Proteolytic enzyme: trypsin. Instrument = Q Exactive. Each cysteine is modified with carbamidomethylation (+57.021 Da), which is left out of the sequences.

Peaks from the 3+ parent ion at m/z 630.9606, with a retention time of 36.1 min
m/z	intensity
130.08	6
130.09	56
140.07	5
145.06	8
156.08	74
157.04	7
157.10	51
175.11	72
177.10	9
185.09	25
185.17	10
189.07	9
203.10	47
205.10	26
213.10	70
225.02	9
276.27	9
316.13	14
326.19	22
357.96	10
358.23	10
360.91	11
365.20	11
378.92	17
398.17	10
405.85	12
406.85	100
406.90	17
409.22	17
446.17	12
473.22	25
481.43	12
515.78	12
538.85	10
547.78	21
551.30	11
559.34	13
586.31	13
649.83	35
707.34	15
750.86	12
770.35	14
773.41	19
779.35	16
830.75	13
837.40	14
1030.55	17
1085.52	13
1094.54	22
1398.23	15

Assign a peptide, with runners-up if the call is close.
TTMGSDGFSGLNHIM(+15.99)IGH
Estimated probability: 99%

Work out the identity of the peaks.
mz,ion
156.08,y1
213.10,y2
326.19,y3
473.22,y4
586.31,y5
837.40,y7
1094.54,y10
547.78,y10^2
649.83,y12^2
707.34,y13^2
750.86,y14^2
779.35,y15^2
203.10,b2
409.22,y4-CH4SO
773.41,y7-CH4SO
1030.55,y10-CH4SO
515.78,y10-CH4SO^2
770.35,y15-H2O^2
185.09,b2-H2O
316.13,b3-H2O
175.11,a2
145.06,internal GS
177.10,internal GF-CO
189.07,internal MG
205.10,internal GF
365.20,internal LNH

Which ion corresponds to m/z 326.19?
The peak at m/z 326.19 is the ion y3, which here means the last 3 residues (IGH), charge 1+.

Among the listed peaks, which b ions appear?
b2.

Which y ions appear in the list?
y1, y2, y3, y4, y5, y7, y10, y12, y13, y14 and y15.